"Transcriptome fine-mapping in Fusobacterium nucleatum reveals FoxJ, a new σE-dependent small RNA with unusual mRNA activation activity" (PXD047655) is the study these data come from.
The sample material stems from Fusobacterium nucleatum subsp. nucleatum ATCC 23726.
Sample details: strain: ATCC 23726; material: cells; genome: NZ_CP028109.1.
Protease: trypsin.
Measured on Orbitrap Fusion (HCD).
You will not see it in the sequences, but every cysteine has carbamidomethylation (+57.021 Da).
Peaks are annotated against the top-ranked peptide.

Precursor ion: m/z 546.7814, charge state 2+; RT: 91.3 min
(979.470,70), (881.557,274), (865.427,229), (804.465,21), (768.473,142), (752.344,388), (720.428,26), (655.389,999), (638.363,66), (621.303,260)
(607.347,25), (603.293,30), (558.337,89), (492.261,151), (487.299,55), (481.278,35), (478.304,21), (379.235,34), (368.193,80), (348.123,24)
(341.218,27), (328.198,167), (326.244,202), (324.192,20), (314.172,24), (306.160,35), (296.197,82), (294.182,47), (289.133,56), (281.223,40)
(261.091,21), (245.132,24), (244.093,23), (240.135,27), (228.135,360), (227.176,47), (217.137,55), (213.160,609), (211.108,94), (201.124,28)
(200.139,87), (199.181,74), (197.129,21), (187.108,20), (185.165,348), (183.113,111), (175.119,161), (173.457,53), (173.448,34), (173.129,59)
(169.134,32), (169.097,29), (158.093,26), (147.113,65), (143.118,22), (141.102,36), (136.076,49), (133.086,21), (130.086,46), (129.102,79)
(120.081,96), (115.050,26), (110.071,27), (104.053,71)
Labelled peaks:
* 175.119 = y1
* 306.160 = y2
* 492.261 = y4
* 621.303 = y5
* 752.344 = y6
* 865.427 = y7
* 979.470 = y8
* 228.135 = b2
* 341.218 = b3
* 158.093 = y1-NH3
* 289.133 = y2-NH3
* 603.293 = y5-H2O
* 211.108 = b2-NH3
* 324.192 = b3-NH3
* 200.139 = a2
* 348.123 = internal-MES
* 104.053 = immonium M
Suggested sequence: LNIMESVMR, 0.99
Modifications: none
Chemical formula: C45H81N13O14S2
Monoisotopic mass: 1091.5467 Da
Precursor error: +1.4 ppm
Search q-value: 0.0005
Protein match: Small ribosomal subunit protein bS6 (rpsF, Q8RIE3)
Taxon: Fusobacterium nucleatum
Neutral mass: 1091.548 Da
Order not shown by the fragments: S6-V7